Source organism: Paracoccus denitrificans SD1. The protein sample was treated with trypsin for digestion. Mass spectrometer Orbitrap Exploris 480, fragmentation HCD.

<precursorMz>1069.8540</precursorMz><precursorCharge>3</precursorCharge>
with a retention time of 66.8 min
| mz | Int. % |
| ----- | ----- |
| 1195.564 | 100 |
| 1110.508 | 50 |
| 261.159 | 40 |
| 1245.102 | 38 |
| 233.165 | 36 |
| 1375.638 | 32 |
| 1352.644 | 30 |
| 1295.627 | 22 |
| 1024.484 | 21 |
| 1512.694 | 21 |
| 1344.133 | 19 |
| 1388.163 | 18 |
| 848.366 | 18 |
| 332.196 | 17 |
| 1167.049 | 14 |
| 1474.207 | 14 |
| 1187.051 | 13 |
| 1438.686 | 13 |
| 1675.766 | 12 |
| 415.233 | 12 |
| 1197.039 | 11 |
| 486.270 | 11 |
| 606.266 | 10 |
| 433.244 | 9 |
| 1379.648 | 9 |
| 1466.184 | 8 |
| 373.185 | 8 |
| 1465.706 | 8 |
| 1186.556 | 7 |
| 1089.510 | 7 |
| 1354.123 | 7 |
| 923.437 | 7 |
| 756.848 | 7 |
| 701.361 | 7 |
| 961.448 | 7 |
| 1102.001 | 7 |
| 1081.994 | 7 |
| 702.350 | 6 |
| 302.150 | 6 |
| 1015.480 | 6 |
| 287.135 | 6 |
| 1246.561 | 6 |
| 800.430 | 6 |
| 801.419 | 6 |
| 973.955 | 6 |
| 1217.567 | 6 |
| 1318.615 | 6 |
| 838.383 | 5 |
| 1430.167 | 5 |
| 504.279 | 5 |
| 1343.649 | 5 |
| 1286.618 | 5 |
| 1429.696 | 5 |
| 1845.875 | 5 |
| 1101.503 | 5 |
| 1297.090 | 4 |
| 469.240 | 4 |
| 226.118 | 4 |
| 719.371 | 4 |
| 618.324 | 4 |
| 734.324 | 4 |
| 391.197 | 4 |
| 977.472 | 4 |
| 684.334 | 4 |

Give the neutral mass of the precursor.
That works out to 3206.540 Da: (m/z − 1.00728) × 3.

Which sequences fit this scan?
LFATANTVGLGDTTGLYHGTQQINQGQMDR (prob. 99%)

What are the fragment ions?
| m/z | ion |
|---|---|
| 233.17 | a2 |
| 261.16 | b2 |
| 287.14 | internal TAN |
| 332.20 | b3 |
| 391.20 | internal FATA |
| 415.23 | b4-H2O |
| 433.24 | b4 |
| 486.27 | b5-H2O |
| 504.28 | b5 |
| 606.27 | y5 |
| 618.32 | b6 |
| 701.36 | b7-H2O |
| 702.35 | b7-NH3 |
| 719.37 | b7 |
| 734.32 | y6 |
| 756.85 | y13++ |
| 800.43 | b8-H2O |
| 801.42 | b8-NH3 |
| 838.38 | y14++ |
| 848.37 | y7 |
| 923.44 | y16++ |
| 961.45 | y8 |
| 973.96 | y17++ |
| 1015.48 | y18-H2O++ |
| 1024.48 | y18++ |
| 1081.99 | y19++ |
| 1089.51 | y9 |
| 1101.50 | y20-H2O++ |
| 1102.00 | y20-NH3++ |
| 1110.51 | y20++ |
| 1167.05 | y21++ |
| 1186.56 | y22-H2O++ |
| 1187.05 | y22-NH3++ |
| 1195.56 | y22++ |
| 1217.57 | y10 |
| 1245.10 | y23++ |
| 1286.62 | y24-H2O++ |
| 1295.63 | y24++ |
| 1318.62 | y11 |
| 1344.13 | y25-NH3++ |
| 1352.64 | y25++ |
| 1375.64 | y12 |
| 1379.65 | y26-NH3++ |
| 1388.16 | y26++ |
| 1430.17 | y27-NH3++ |
| 1438.69 | y27++ |
| 1474.21 | y28++ |
| 1512.69 | y13 |
| 1675.77 | y14 |
| 1845.88 | y16 |

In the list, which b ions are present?
b2, b3, b4, b5, b6 and b7.